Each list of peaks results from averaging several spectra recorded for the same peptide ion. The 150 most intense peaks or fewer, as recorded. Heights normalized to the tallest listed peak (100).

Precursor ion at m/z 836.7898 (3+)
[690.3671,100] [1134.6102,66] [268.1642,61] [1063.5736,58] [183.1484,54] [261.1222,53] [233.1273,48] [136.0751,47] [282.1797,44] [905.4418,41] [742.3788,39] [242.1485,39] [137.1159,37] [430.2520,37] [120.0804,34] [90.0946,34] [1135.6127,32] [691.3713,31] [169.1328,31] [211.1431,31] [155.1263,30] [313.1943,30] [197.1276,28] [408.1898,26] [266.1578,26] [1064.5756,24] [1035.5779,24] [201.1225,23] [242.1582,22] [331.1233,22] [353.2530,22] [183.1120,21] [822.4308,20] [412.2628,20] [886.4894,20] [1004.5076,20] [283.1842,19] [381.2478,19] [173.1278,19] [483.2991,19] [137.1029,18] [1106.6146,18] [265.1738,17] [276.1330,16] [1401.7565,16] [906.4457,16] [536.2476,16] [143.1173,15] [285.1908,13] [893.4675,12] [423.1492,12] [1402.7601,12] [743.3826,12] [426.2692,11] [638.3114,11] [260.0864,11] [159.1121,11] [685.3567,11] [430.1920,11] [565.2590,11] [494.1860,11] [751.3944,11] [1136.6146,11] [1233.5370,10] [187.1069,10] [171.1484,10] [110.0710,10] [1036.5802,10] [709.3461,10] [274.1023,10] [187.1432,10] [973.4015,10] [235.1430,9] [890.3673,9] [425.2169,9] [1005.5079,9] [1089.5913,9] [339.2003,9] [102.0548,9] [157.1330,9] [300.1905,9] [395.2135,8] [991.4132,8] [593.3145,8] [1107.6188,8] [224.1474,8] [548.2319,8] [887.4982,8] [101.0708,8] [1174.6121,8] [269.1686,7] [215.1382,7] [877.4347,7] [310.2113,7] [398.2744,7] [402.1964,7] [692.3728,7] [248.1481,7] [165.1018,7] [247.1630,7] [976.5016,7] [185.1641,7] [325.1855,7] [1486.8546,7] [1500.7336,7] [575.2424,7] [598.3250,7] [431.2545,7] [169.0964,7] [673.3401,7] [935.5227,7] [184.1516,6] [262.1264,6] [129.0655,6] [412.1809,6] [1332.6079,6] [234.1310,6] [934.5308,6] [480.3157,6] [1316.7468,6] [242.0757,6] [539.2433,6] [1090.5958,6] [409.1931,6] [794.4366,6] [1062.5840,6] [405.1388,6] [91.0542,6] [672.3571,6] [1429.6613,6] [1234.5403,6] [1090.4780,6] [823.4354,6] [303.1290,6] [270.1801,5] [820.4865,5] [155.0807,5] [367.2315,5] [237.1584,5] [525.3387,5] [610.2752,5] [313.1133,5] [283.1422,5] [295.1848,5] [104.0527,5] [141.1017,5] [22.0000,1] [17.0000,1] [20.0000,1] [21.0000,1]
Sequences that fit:
* GALALVERNEAPLGIVYGSDAVASK(+8.01) (prob. 99%)
Modified residues: a heavy SILAC label on K25 | Molecular formula: C104[13C]6H182N28[15N]2O36 | Calculated mass: 2507.3475 Da | Backbone bonds with an ion: 14 of 24 | Organism: Escherichia coli | Stretches of unproven order: G1-A2, A4-L5, E7-L13, G14-I15, V22-A23
Matched peaks: 155.1263 [y1] | 242.1582 [y2] | 412.2628 [y4] | 483.2991 [y5] | 598.3250 [y6] | 685.3567 [y7] | 742.3788 [y8] | 905.4418 [y9] | 1004.5076 [y10] | 1174.6121 [y12] | 129.0655 [b2] | 242.1485 [b3] | 426.2692 [b5] | 525.3387 [b6] | 137.1159 [y1-18] | 224.1474 [y2-18] | 295.1848 [y3-18] | 101.0708 [a2] | 398.2744 [a5] | 242.0757 [int GSD-18] | 260.0864 [int GSD] | 268.1642 [int PLG] | 270.1801 [int GIV] | 274.1023 [int SDA] | 282.1797 [int APL] | 331.1233 [int GSDA] | 339.2003 [int APLG] | 381.2478 [int PLGI] | 412.1809 [int NEAP] | 423.1492 [int YGSD] | 480.3157 [int PLGIV] | 102.0548 [E immonium] | 136.0751 [Y immonium] | 269.1686 [int PLG iso1] | 283.1842 [int APL iso1] | 743.3826 [y8 iso1] | 906.4457 [y9 iso1] | 1005.5079 [y10 iso1]

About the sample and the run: The sample comes from Escherichia coli. Fragmentation was carried out by HCD.